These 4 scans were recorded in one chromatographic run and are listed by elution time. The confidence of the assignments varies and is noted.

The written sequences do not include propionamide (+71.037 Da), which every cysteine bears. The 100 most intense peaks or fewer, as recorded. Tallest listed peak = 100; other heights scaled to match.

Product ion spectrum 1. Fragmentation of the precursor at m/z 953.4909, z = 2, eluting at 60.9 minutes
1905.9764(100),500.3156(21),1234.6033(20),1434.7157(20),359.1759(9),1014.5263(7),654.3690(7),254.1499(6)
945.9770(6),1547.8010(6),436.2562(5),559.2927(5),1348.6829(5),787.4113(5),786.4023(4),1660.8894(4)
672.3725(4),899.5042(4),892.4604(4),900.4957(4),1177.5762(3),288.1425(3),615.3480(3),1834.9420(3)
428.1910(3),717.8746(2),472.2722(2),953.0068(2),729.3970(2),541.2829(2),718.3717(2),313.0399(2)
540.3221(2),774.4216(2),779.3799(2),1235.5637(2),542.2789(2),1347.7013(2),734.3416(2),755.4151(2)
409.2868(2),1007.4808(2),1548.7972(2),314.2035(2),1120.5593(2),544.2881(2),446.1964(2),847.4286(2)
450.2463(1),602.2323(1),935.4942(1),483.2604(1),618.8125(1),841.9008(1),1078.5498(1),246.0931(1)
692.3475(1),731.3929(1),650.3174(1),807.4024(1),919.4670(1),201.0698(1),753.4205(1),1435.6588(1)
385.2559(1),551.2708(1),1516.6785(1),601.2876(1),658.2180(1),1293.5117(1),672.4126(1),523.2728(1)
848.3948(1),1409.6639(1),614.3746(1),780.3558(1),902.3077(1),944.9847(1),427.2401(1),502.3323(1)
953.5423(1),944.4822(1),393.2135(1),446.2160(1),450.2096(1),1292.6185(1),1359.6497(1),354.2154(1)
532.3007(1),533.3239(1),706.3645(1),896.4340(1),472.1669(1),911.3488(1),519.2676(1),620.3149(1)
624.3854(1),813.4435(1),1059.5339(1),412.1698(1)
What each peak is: 500.3156 [y4], 615.3480 [y5], 786.4023 [y7], 899.5042 [y8], 450.2463 [y8++], 1014.5263 [y9], 1234.6033 [y11], 1347.7013 [y12], 1434.7157 [y13], 717.8746 [y13++], 1547.8010 [y14], 774.4216 [y14++], 1660.8894 [y15], 1834.9420 [y16], 246.0931 [b2], 359.1759 [b3], 559.2927 [b5], 672.3725 [b6], 729.3970 [b7], 892.4604 [b8], 1007.4808 [b9], 1120.5593 [b10], 1177.5762 [b11], 385.2559 [y3-H2O], 541.2829 [b5-H2O], 654.3690 [b6-H2O], 944.4822 [parent-H2O++], 1905.9764 [parent], 354.2154 [PQK internal], 718.3717 [y13++ 13C], 944.9847 [parent-H2O++ 13C], 1548.7972 [y14 13C]
Plausible peptides:
#1 ACLISLGYDIGNDPQKK (99%)
Molecular formula: C83H136N22O27S
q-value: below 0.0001
From protein: Isoform 3 of Alpha-actinin-1 (ACTN1, P12814-3)
Protein positions: 773-789
Precursor neutral mass: 1904.967 Da

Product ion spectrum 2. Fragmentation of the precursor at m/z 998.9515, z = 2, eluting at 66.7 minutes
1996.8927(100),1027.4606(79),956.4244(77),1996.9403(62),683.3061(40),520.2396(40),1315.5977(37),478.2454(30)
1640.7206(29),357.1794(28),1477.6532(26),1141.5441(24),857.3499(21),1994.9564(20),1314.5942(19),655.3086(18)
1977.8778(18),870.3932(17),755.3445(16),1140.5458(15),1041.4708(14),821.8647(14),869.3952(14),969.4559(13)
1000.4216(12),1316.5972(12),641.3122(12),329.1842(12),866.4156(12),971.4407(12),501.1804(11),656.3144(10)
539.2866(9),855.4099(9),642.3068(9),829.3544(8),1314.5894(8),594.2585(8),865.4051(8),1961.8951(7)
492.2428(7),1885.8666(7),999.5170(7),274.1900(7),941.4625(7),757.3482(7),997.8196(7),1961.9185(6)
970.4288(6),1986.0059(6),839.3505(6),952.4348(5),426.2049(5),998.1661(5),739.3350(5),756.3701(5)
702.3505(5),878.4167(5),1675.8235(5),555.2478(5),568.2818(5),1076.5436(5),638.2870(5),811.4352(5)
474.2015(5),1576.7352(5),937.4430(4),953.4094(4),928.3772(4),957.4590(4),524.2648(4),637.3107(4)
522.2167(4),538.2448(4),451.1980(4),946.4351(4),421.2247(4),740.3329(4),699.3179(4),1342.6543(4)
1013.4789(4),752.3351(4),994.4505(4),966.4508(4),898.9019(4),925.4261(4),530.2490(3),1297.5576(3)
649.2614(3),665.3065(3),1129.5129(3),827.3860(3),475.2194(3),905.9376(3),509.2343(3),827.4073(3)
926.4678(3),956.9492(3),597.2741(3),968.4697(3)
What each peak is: 274.1900 [y2], 421.2247 [y3], 478.2454 [y4], 641.3122 [y5], 755.3445 [y6], 869.3952 [y7], 956.4244 [y8], 1027.4606 [y9], 1140.5458 [y10], 1314.5942 [y11], 1477.6532 [y12], 739.3350 [y12++], 1640.7206 [y13], 357.1794 [b4], 520.2396 [b5], 683.3061 [b6], 857.3499 [b7], 970.4288 [b8], 1041.4708 [b9], 1076.5436 [y10-CH4SO], 1297.5576 [y11-NH3], 839.3505 [b7-H2O], 952.4348 [b8-H2O], 329.1842 [a4], 492.2428 [a5], 655.3086 [a6], 829.3544 [a7], 1013.4789 [a9], 1996.8927 [parent], 451.1980 [YCL internal], 501.1804 [YYC internal], 656.3144 [a6 13C]
Plausible peptides:
#1 DAGIYYCLASNNYGM[Oxidation]VR (99%)
Molecular formula: C86H129N23O28S2
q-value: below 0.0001
From protein: Contactin-1 (CNTN1, Q12860)
Protein positions: 108-124
Precursor neutral mass: 1995.888 Da

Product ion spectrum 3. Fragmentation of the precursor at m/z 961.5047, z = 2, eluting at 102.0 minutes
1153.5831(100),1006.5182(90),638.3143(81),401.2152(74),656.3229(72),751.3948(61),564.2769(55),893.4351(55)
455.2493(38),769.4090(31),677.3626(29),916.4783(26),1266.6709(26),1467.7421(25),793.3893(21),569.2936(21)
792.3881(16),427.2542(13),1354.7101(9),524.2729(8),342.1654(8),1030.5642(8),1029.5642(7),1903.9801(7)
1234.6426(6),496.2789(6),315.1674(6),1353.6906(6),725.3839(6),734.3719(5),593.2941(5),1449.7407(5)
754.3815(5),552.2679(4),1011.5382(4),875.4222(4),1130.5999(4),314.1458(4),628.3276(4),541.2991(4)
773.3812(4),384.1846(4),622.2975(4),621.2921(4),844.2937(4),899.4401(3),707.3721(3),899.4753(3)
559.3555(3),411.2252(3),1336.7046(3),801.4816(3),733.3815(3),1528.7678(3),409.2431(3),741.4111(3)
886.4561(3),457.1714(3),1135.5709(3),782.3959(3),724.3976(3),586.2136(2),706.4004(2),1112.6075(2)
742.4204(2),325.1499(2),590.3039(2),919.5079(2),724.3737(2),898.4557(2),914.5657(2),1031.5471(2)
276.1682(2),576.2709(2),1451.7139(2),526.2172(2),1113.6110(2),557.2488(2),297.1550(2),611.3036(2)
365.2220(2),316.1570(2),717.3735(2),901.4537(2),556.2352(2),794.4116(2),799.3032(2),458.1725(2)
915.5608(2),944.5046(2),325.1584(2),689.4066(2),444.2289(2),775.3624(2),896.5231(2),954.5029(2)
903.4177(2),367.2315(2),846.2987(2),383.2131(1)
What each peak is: 725.3839 [y6], 1153.5831 [y9], 1266.6709 [y10], 1353.6906 [y11], 677.3626 [y11++], 569.2936 [b4], 656.3229 [b5], 769.4090 [b6], 707.3721 [y6-H2O], 1135.5709 [y9-H2O], 1336.7046 [y11-NH3], 717.3735 [y12-NH3++], 552.2679 [b4-NH3], 638.3143 [b5-H2O], 751.3948 [b6-H2O], 590.3039 [b9-H2O++], 444.2289 [a3], 297.1550 [SLN-H2O internal], 315.1674 [SLN internal]
Plausible peptides:
#1 RWEPSLNWKTTVNYK (40%)
#2 something else (60%)
Precursor neutral mass: 1920.995 Da

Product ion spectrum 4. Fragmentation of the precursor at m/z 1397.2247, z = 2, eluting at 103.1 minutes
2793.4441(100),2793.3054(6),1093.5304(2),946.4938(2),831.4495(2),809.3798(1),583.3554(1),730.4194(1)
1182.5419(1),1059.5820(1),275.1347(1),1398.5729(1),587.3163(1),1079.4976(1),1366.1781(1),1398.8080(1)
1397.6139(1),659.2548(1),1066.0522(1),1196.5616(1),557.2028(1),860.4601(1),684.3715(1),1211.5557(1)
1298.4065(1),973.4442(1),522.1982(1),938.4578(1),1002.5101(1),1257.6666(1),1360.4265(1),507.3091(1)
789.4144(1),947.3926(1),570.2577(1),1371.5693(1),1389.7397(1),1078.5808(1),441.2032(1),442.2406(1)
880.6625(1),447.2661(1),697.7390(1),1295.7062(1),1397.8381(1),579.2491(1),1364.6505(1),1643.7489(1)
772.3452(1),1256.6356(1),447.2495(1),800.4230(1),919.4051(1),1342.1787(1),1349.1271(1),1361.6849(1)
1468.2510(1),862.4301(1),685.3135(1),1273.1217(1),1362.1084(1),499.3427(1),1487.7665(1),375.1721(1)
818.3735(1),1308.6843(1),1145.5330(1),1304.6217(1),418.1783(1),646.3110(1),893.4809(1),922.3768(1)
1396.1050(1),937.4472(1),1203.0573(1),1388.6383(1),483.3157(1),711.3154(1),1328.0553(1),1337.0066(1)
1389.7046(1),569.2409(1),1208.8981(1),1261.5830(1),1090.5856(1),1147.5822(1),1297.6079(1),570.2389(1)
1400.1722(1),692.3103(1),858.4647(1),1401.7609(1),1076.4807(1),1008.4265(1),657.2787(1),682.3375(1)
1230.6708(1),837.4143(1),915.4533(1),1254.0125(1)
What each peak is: 583.3554 [y5], 730.4194 [y6], 946.4938 [y8], 1059.5820 [y9], 800.4230 [y15++], 809.3798 [b8], 937.4472 [b9], 1093.5304 [b11], 1090.5856 [y21-NH3++], 1257.6666 [y24-H2O++], 692.3103 [b7-H2O], 2793.4441 [parent]
Plausible peptides:
#1 GM[Oxidation]GSTFIVQGVTLGAEGIISEFTPLPR (60%)
#2 something else (40%)
Precursor neutral mass: 2792.435 Da

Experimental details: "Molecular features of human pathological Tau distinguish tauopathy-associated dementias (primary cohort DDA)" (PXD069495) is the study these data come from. The analysed material came from Homo sapiens. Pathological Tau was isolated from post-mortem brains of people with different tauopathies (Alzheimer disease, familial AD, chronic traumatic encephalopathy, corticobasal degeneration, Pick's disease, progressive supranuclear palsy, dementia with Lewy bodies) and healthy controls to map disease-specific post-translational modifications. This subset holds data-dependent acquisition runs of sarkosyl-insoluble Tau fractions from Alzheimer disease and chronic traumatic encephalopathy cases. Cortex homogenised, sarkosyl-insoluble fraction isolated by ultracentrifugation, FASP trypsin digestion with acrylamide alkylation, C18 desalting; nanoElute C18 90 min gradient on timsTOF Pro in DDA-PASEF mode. Recorded for this sample: material: cerebral cortex; clinical group: chronic traumatic encephalopathy; extract: sarkosyl-insoluble fraction. Digestion protease: trypsin. The mass spectrometer used for acquisition was timsTOF Pro.